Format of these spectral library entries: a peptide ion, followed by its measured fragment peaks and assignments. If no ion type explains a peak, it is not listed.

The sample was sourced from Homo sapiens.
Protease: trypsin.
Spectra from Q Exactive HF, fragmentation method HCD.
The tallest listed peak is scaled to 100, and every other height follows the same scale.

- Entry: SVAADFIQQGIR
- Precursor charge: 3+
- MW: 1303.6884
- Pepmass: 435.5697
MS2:
101.07;20 Q immonium
115.09;11 AA-CO internal
120.08;87 F immonium
143.08;12 AA internal
143.12;11 VA-CO internal
158.09;8 y1-NH3+
159.11;100 a2+
171.11;6 VA internal
175.12;37 y1+
187.11;27 b2+
235.11;12 DF-CO internal
258.11;27 AAD internal
258.14;7 b3+
263.10;6 DF internal
288.20;5 y2+
329.18;8 b4+
345.22;36 y3+
405.17;7 AADF internal
426.20;10 b5-H2O+
444.20;6 b5+
456.26;9 y4-NH3+
473.28;36 y4+
584.31;27 y5-NH3+
601.34;53 y5+
714.42;14 y6+
861.49;6 y7+
976.51;6 y8+
Estimated confidence: confident

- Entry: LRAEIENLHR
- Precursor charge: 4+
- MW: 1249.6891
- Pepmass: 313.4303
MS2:
87.06;18 N immonium
102.05;74 E immonium
110.07;47 H immonium
112.09;30 R-NH3 immonium
156.59;17 y2++
157.11;9 y1-H2O+
158.09;10 y1-NH3+
175.12;93 y1+
213.13;10 y3++
215.14;20 EI-CO internal
228.15;12 RA internal
243.13;9 EI internal
253.16;100 b2-NH3+
270.16;10 y4++
270.19;43 b2+
294.17;8 y2-H2O+
295.15;9 y2-NH3+
325.67;34 y5-H2O++
334.68;10 y5++
341.23;17 b3+
357.19;44 RAE internal
425.26;39 y3+
442.28;29 a4+
470.27;60 b4+
539.30;47 y4+
651.32;10 y5-NH3+
668.34;29 y5+
Estimated confidence: confident

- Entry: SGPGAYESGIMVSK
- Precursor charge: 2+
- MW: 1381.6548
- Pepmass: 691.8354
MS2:
127.09;22 GP-CO internal
129.10;46 y1-H2O+
130.09;22 y1-NH3+
136.08;38 Y immonium
145.06;10 b2+
147.11;42 y1+
155.08;79 GP internal
212.10;19 GPG internal
216.13;17 y2-H2O+
224.10;21 b3-H2O+
226.12;61 PGA internal
234.14;100 y2+
242.11;6 b3+
258.14;16 SGI internal
281.12;54 b4-H2O+
283.14;11 GPGA internal
293.11;7 YE internal
299.14;22 b4+
333.21;43 y3+
342.18;14 a5+
352.16;64 b5-H2O+
370.17;41 b5+
389.18;23 PGAY internal
464.25;51 y4+
515.22;10 b6-H2O+
619.81;85 y12++
634.36;26 y6+
648.32;6 y13++
682.83;6 prec-H2O++
721.39;56 y7+
832.41;16 y8-H2O+
850.43;58 y8+
1013.49;77 y9+
1084.53;28 y10+
1141.56;33 y11+
Estimated confidence: confident

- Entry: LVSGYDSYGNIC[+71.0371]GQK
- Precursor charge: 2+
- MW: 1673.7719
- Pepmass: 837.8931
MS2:
129.10;33 y1-H2O+
130.09;18 y1-NH3+
136.08;53 Y immonium
147.11;31 y1+
185.16;100 a2+
213.16;52 b2+
257.16;26 y2-H2O+
258.14;47 y2-NH3+
275.17;25 y2+
279.10;7 YD internal
308.12;17 SGY internal
332.19;29 y3+
360.13;7 C[+71.0371]GQ internal
423.15;33 SGYD internal
506.24;87 y4+
619.32;25 y5+
733.36;16 y6+
790.38;88 y7+
953.45;43 y8+
1040.48;50 y9+
1138.48;6 y10-NH3+
1155.51;47 y10+
1318.56;18 y11+
1462.62;54 y13+
Estimated confidence: confident

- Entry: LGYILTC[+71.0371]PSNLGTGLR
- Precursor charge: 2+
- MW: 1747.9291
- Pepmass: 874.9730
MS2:
136.08;36 Y immonium
175.12;4 y1+
187.14;1 LT-CO internal
193.10;1 GY-CO internal
215.14;1 LT internal
221.09;2 GY internal
227.17;4 IL internal
248.11;1 TC[+71.0371]-CO internal
249.16;8 YI-CO internal
276.10;1 TC[+71.0371] internal
277.15;2 YI internal
306.18;3 a3+
310.21;1 ILT-H2O internal
328.22;1 ILT internal
334.18;54 b3+
345.22;5 y3+
419.26;18 a4+
446.27;2 y4+
447.26;18 b4+
503.29;9 y5+
532.35;6 a5+
544.78;4 y10++
560.35;4 b5+
616.37;6 y6+
643.38;5 b6-H2O+
730.42;1 y7+
896.49;2 y9-H2O+
897.48;2 y9-NH3+
914.50;100 y9+
1071.53;4 y10-NH3+
1088.55;60 y10+
1171.59;4 y11-H2O+
1172.58;2 y11-NH3+
1189.60;74 y11+
1284.67;5 y12-H2O+
1285.66;4 b12-H2O+
1302.68;48 y12+
1415.77;6 y13+
Estimated confidence: confident